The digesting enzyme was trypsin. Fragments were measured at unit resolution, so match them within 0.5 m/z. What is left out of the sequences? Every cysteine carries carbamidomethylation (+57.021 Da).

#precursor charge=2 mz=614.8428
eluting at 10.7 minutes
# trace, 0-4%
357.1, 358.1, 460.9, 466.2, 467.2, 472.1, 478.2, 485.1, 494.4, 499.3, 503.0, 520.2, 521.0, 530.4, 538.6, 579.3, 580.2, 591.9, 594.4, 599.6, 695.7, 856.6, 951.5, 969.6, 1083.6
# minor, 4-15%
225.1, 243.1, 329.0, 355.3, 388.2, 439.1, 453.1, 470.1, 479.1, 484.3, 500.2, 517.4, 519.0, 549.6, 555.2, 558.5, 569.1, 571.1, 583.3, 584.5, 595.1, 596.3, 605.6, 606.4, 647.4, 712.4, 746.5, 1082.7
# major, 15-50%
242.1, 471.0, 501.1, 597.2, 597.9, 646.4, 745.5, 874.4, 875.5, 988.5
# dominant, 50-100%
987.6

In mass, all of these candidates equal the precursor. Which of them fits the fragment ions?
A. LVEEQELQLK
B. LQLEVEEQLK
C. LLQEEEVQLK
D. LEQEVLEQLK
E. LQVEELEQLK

B

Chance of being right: 99%
Marked peaks:
388.2: y3
517.4: y4
646.4: y5
745.5: y6
874.4: y7
987.6: y8
494.4: y8++
558.5: y9++
242.1: b2
355.3: b3
484.3: b4
583.3: b5
712.4: b6
1082.7: b9
499.3: y4-H2O
500.2: y4-NH3
856.6: y7-H2O
225.1: b2-NH3
466.2: b4-H2O
467.2: b4-NH3
951.5: b8-H2O
485.1: b4 13C
584.5: b5 13C
647.4: y5 13C
746.5: y6 13C
875.5: y7 13C
988.5: y8 13C
1083.6: b9 13C